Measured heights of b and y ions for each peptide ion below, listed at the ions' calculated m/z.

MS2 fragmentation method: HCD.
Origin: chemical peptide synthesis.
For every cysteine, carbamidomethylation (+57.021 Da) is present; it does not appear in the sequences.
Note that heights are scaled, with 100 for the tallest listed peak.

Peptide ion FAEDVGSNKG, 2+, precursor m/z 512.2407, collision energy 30
- 204.134,11 "y2"
- 219.113,93 "b2"
- 281.153,2 "y6(2+)"
- 318.177,11 "y3"
- 348.155,14 "b3"
- 405.209,11 "y4"
- 438.707,2 "y9(2+)"
- 462.231,67 "y5"
- 463.182,19 "b4"
- 561.299,35 "y6"
- 676.326,48 "y7"
- 805.369,100 "y8"
- 876.406,54 "y9"

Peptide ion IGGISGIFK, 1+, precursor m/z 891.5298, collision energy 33
- 147.113,31 "y1"
- 171.113,12 "b2"
- 228.134,42 "b3"
- 294.181,72 "y2"
- 407.265,13 "y3"
- 428.250,14 "b5"
- 464.287,45 "y4"
- 485.272,100 "b6"
- 551.319,52 "y5"
- 598.356,15 "b7"
- 721.424,17 "y7"
- 745.424,14 "b8"
- 778.446,21 "y8"

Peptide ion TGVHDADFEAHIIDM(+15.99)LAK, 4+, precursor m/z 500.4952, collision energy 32
- 147.113,39 "y1"
- 159.076,25 "b2"
- 198.106,5 "b4(2+)"
- 218.150,35 "y2"
- 255.619,21 "b5(2+)"
- 291.138,3 "b6(2+)"
- 331.234,13 "y3"
- 348.651,12 "b7(2+)"
- 394.172,3 "b11(3+)"
- 395.204,13 "b4"
- 422.185,3 "b8(2+)"
- 435.229,4 "y11(3+)"
- 478.269,26 "y4"
- 478.765,39 "y8(2+)"
- 486.707,7 "b9(2+)"
- 507.904,3 "b14(3+)"
- 510.231,14 "b5"
- 514.284,37 "y9(2+)"
- 578.805,21 "y10(2+)"
- 581.268,100 "b6"
- 590.755,20 "b11(2+)"
- 593.296,36 "y5"
- 614.301,11 "y16(3+)"
- 633.309,78 "y17(3+)"
- 647.297,9 "b12(2+)"
- 652.339,40 "y11(2+)"
- 696.295,41 "b7"
- 703.839,4 "b13(2+)"
- 706.380,69 "y6"
- 709.853,17 "y12(2+)"
- 745.371,16 "y13(2+)"
- 761.352,23 "b14(2+)"
- 802.885,44 "y14(2+)"
- 819.464,54 "y7"
- 834.870,3 "b15(2+)"
- 843.363,14 "b8"
- 956.523,10 "y8"
- 972.406,7 "b9"
- 1027.560,5 "y9"
- 1043.443,15 "b10"
- 1156.603,3 "y10"

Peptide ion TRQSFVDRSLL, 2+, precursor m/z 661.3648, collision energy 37
- 132.102,93 "y1"
- 245.186,32 "y2"
- 258.156,34 "b2"
- 488.319,93 "y4"
- 495.759,76 "b8(2+)"
- 539.275,30 "b9(2+)"
- 595.817,29 "b10(2+)"
- 603.346,21 "y5"
- 610.841,25 "y10(2+)"
- 620.315,32 "b5"
- 702.414,31 "y6"
- 719.383,54 "b6"
- 834.410,100 "b7"
- 849.483,41 "y7"
- 936.515,62 "y8"
- 1064.573,81 "y9"

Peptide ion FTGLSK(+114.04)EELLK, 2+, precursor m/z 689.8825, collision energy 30
- 147.113,30 "y1"
- 249.123,39 "b2"
- 260.197,21 "y2"
- 306.145,22 "b3"
- 373.281,11 "y3"
- 419.229,5 "b4"
- 437.256,2 "y6(2+)"
- 480.772,23 "y7(2+)"
- 502.324,13 "y4"
- 506.261,3 "b5"
- 537.314,18 "y8(2+)"
- 560.288,1 "b9(2+)"
- 565.824,40 "y9(2+)"
- 616.348,52 "y10(2+)"
- 631.366,24 "y5"
- 748.399,4 "b6"
- 873.504,27 "y6"
- 877.441,2 "b7"
- 960.536,100 "y7"
- 1006.484,4 "b8"
- 1073.620,15 "y8"
- 1119.568,8 "b9"
- 1130.642,83 "y9"
- 1231.689,11 "y10"
- 1232.652,9 "b10"

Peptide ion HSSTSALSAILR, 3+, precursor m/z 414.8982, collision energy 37
- 175.119,50 "y1"
- 225.098,28 "b2"
- 288.203,23 "y2"
- 312.130,4 "b3"
- 401.287,33 "y3"
- 413.178,4 "b4"
- 472.324,42 "y4"
- 500.210,13 "b5"
- 559.356,100 "y5"
- 571.247,30 "b6"
- 672.440,12 "y6"
- 684.331,3 "b7"
- 743.477,2 "y7"

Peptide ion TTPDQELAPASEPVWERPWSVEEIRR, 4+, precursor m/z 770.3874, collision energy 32
- 175.119,9 "y1"
- 203.103,7 "b2"
- 222.656,2 "y3(2+)"
- 287.177,2 "y4(2+)"
- 586.315,1 "y9(2+)"
- 613.660,11 "y14(3+)"
- 656.674,1 "y15(3+)"
- 664.365,4 "y10(2+)"
- 685.685,4 "y16(3+)"
- 709.364,4 "y17(3+)"
- 728.886,2 "y11(2+)"
- 741.715,100 "y18(3+)"
- 765.394,34 "y19(3+)"
- 803.089,7 "y20(3+)"
- 821.926,4 "y12(2+)"
- 846.103,6 "y21(3+)"
- 871.460,2 "y13(2+)"
- 888.789,2 "y22(3+)"
- 919.987,27 "y14(2+)"
- 927.131,4 "y23(3+)"
- 959.482,5 "y24(3+)"
- 984.508,4 "y15(2+)"
- 1028.024,9 "y16(2+)"
- 1063.542,7 "y17(2+)"
- 1112.069,20 "y18(2+)"
- 1147.587,6 "y19(2+)"
- 1204.130,2 "y20(2+)"

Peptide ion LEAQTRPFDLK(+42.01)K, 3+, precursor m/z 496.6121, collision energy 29
- 147.113,7 "y1"
- 243.134,17 "b2"
- 314.171,1 "b3"
- 317.218,6 "y2"
- 430.302,7 "y3"
- 473.279,1 "y7(2+)"
- 523.803,9 "y8(2+)"
- 545.329,1 "y4"
- 586.309,1 "b10(2+)"
- 587.833,10 "y9(2+)"
- 623.351,100 "y10(2+)"
- 687.872,46 "y11(2+)"
- 789.451,4 "y6"
- 1046.599,1 "y8"
- 1058.526,2 "b9"

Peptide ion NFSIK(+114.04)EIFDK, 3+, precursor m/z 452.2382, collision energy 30
- 147.113,36 "y1"
- 205.108,4 "y3(2+)"
- 261.650,4 "y4(2+)"
- 262.119,19 "b2"
- 262.140,39 "y2"
- 349.151,6 "b3"
- 409.208,100 "y3"
- 447.240,22 "y6(2+)"
- 503.782,17 "y7(2+)"
- 522.292,46 "y4"
- 547.298,12 "y8(2+)"
- 620.832,12 "y9(2+)"
- 651.335,65 "y5"
- 833.415,3 "b6"
- 893.473,45 "y6"
- 1006.557,3 "y7"
- 1093.589,3 "y8"

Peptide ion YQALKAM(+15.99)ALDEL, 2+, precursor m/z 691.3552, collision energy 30
- 132.102,15 "y1"
- 261.145,9 "y2"
- 292.129,100 "b2"
- 363.166,47 "b3"
- 376.171,8 "y3"
- 411.713,2 "b7(2+)"
- 447.231,9 "b8(2+)"
- 476.250,10 "b4"
- 503.773,2 "b9(2+)"
- 560.293,3 "y5"
- 561.287,19 "b10(2+)"
- 604.345,4 "b5"
- 625.808,4 "b11(2+)"
- 675.382,8 "b6"
- 822.418,11 "b7"
- 893.455,18 "b8"
- 906.460,14 "y8"
- 1006.539,18 "b9"
- 1019.544,14 "y9"
- 1090.581,46 "y10"
- 1121.566,23 "b10"
- 1250.609,7 "b11"

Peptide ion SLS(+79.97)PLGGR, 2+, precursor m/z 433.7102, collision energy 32
- 175.119,16 "y1"
- 201.123,27 "b2"
- 232.140,3 "y2"
- 250.153,42 "y5(2+)"
- 289.162,56 "y3"
- 368.122,6 "b3"
- 402.246,45 "y4"
- 499.299,100 "y5"
- 666.297,6 "y6"

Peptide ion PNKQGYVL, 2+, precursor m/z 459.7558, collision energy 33
- 132.102,100 "y1"
- 212.103,38 "b2"
- 231.170,40 "y2"
- 263.143,6 "b5(2+)"
- 340.198,30 "b3"
- 344.674,16 "b6(2+)"
- 468.257,22 "b4"
- 525.278,12 "b5"
- 579.314,16 "y5"
- 688.341,56 "b6"
- 707.409,20 "y6"
- 787.410,20 "b7"
- 821.452,32 "y7"

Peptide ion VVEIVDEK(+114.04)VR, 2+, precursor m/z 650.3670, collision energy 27
- 175.119,12 "y1"
- 199.144,44 "b2"
- 274.187,7 "y2"
- 328.187,50 "b3"
- 430.235,5 "y6(2+)"
- 441.271,24 "b4"
- 486.777,7 "y7(2+)"
- 516.325,8 "y3"
- 540.339,5 "b5"
- 551.299,23 "y8(2+)"
- 600.833,12 "y9(2+)"
- 645.368,19 "y4"
- 760.395,75 "y5"
- 859.463,100 "y6"
- 972.547,50 "y7"
- 1101.590,88 "y8"